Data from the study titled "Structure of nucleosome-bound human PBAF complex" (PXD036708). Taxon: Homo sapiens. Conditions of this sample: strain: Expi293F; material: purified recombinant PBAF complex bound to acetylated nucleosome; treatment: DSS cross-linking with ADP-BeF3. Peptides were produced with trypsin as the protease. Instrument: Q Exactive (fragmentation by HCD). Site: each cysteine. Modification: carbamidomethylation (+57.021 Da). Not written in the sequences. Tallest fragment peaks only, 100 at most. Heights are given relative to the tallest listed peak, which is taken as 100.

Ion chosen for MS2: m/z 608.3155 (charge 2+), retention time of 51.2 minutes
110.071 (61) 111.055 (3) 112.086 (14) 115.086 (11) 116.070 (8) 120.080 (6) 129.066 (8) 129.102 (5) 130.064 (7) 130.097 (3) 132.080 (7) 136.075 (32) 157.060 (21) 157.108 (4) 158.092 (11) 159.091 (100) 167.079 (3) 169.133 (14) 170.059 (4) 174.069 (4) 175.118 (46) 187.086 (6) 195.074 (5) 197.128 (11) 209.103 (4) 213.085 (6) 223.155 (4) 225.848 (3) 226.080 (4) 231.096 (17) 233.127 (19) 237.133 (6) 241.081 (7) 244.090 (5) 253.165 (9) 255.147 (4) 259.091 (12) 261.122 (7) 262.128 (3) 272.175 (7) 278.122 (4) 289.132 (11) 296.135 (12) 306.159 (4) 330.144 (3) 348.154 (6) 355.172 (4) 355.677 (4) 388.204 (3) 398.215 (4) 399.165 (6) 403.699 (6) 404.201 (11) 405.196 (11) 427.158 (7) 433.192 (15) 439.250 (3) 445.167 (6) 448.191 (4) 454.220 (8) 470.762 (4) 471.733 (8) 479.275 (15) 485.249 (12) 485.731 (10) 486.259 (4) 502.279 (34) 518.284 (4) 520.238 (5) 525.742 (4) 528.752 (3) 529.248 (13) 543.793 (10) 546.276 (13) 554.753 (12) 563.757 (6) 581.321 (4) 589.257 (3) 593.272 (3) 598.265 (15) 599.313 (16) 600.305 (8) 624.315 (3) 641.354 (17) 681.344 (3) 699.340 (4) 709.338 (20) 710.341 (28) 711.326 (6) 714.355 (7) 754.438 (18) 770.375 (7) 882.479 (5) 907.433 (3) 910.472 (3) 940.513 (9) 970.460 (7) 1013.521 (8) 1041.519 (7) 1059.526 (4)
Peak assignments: 175.12 [y1]; 306.16 [y2]; 502.28 [y4]; 479.28 [y7 2+]; 543.79 [y8 2+]; 259.09 [b2]; 445.17 [b3]; 714.36 [b5]; 910.47 [b7]; 1041.52 [b8]; 157.11 [y1-H2O]; 158.09 [y1-NH3]; 289.13 [y2-NH3]; 388.20 [y3-NH3]; 485.25 [y4-NH3]; 641.35 [y5-NH3]; 754.44 [y6-NH3]; 940.51 [y7-NH3]; 470.76 [y7-NH3 2+]; 241.08 [b2-H2O]; 427.16 [b3-H2O]; 231.10 [a2]; 882.48 [a7]; 1013.52 [a8]; 599.31 [p-H2O 2+]; 112.09 [immonium R-NH3]; 159.09 [immonium W]
Sequence: EEWLRPVMR, 99%
Modified residues: none
Precursor error: -5.4 ppm
Backbone bonds with an ion: 6 of 8
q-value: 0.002
From protein: SWI/SNF complex subunit SMARCC1 (SMARCC1, Q92922)
Species: Homo sapiens
Precursor neutral mass: 1214.616 Da
Peptide ends: one end was not made by the enzyme
Stretches of unproven order: L4-R5, P6-V7